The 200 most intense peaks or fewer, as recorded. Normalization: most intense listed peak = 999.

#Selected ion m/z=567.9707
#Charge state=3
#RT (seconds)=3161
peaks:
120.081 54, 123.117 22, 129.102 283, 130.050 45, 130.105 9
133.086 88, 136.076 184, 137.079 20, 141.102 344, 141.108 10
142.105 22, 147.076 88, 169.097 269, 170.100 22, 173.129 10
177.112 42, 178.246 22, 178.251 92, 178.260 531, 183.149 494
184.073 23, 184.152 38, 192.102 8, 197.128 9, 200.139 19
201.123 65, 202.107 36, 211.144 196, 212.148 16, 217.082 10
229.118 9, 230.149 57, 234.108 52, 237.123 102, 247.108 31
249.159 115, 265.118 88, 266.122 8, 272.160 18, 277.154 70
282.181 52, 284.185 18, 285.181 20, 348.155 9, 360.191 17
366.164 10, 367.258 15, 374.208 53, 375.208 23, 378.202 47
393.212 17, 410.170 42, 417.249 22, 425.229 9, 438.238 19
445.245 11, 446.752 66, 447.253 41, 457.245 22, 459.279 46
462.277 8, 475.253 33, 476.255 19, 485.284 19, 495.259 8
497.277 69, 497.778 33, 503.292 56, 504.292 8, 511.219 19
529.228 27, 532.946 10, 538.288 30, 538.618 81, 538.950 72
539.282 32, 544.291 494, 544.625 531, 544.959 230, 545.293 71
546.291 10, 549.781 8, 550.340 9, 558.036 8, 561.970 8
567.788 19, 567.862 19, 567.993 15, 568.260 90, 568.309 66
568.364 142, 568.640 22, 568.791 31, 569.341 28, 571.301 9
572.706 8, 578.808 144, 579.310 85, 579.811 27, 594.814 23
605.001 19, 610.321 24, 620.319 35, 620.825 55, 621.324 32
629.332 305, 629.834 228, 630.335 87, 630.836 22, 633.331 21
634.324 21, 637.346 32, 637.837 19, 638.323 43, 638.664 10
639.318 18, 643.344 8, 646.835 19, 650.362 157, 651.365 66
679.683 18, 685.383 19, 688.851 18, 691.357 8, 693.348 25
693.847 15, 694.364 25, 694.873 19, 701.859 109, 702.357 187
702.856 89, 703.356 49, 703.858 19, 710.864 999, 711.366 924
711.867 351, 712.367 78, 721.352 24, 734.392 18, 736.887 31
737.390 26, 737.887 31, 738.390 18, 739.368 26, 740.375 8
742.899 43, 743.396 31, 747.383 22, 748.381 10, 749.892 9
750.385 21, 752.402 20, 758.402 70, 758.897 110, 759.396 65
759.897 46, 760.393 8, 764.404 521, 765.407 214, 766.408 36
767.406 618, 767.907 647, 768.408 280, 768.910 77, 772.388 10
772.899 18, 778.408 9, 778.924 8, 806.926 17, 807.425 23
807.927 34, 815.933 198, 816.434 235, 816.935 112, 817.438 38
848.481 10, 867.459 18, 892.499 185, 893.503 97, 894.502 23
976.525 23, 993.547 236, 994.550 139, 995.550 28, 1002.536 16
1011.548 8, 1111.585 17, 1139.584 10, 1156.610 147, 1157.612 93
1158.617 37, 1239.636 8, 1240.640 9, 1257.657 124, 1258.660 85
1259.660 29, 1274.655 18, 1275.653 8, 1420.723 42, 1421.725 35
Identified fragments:
- 710.864: y11++
- 711.366: y11++ M+1
- 767.907: y12++ M+1
- 767.406: y12++
- 544.625: y13+++ M+1
- 764.404: y6+
- 544.291: y13+++
- 183.149: PI-CO internal
- 711.867: y11++ M+2
- 141.102: a2+
- 629.332: y10++
- 768.408: y12++ M+2
- 169.097: b2+
- 993.547: y8+
- 816.434: y13++ M+1
- 544.959: y13+++ M+2
- 629.834: y10++ M+1
- 765.407: y6+ M+1
- 815.933: y13++
- 211.144: PI internal
- 702.357: y11-NH3++
- 892.499: y7+
- 136.076: Y immonium
- 650.362: y5+
- 1156.610: y9+
- 578.808: y9++
- 994.550: y8+ M+1
- 1257.657: y10+
- 249.159: IY-CO internal
- 816.935: y13++ M+2
- 758.897: y12-NH3++
- 701.859: y11-H2O++
- 237.123: YT-CO internal
- 893.503: y7+ M+1
- 1157.612: y9+ M+1
- 702.856: y11-NH3++ M+1
- 147.076: y1+
- 265.118: YT internal
- 630.335: y10++ M+2
- 1258.660: y10+ M+1
- 579.310: y9++ M+1
- 712.367: y11++ M+3
- 768.910: y12++ M+3
- 545.293: y13+++ M+3
- 277.154: IY internal
- 758.402: y12-H2O++
- 497.277: y8++
- 651.365: y5+ M+1
- 446.752: y7++
- 201.123: LS internal
- 759.396: y12-NH3++ M+1
- 230.149: TK internal
- 503.292: y4+
- 620.825: y10-NH3++
- 120.081: F immonium
- 374.208: PIY internal
- 282.181: b3+
- 234.108: y2+
- 703.356: y11-NH3++ M+2
- 378.202: IYT internal
- 759.897: y12-NH3++ M+2
- 130.050: y1-NH3+
- 1420.723: y11+
- 447.253: y7++ M+1
- 184.152: PI-CO internal M+1
- 817.438: y13++ M+3
- 1158.617: y9+ M+2
- 766.408: y6+ M+2
- 1421.725: y11+ M+1
- 807.927: y13-NH3++ M+1
- 497.778: y8++ M+1
- 475.253: PIYT internal
- 621.324: y10-NH3++ M+1
- 247.108: YT-H2O internal
- 1259.660: y10+ M+2
- 995.550: y8+ M+2
- 529.228: YTYT internal
- 579.811: y9++ M+2
- 739.368: PIYTYT internal
- 976.525: y8-NH3+
- 807.425: y13-NH3++
- 375.208: PIY internal M+1
- 894.502: y7+ M+2
- 142.105: a2+ M+1
- 747.383: y6-NH3+
- 170.100: b2+ M+1
- 630.836: y10++ M+3
- 417.249: a4+
- 633.331: y5-NH3+
- 137.079: Y immonium M+1
- 476.255: PIYT internal M+1
- 438.238: y7-NH3++
- 485.284: y4-H2O+
- 703.858: y11-NH3++ M+3
- 806.926: y13-H2O++
- 360.191: IYT-H2O internal
- 393.212: YTK internal
- 212.148: PI internal M+1
- 445.245: b4+
- 748.381: y6-NH3+ M+1
- 366.164: TYT internal
- 217.082: y2-NH3+
- 1139.584: y9-NH3+
- 173.129: LS-CO internal
- 1240.640: y10-NH3+
- 348.155: TYT-H2O internal
- 561.970: precursor-H2O+++
- 760.393: y12-NH3++ M+3
- 266.122: YT internal M+1
- 504.292: FRLS internal
- 740.375: PIYTYT internal M+1
- 1239.636: y10-H2O+
Call: APIYTYTKNFRLSQ
How sure: 99%
Other candidates: nothing close
Monoisotopic mass: 1700.8886 Da
Cleavages seen: 12 of 13
Residues the ladder does not order: R11-L12

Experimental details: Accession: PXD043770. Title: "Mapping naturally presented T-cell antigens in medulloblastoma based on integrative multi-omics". Organism: Homo sapiens. Immunopeptidomics atlas of medulloblastoma: HLA class I and class II peptides were immunoprecipitated from tumors of patients and sequenced by LC-MS/MS to find tumor-associated antigens, compared against a benign immunopeptidome database and integrated with transcriptomic and epigenetic data. Each tumor gives HLA class I and, for some, class II eluates, often with repeated injections. The sample: material: brain tumor tissue; clinical group: medulloblastoma; extract: HLA class II immunoprecipitation (Tü39 and L243). Digestion protocol: none (no protease). Fragmentation was carried out by HCD, with Orbitrap Fusion Lumos as the instrument.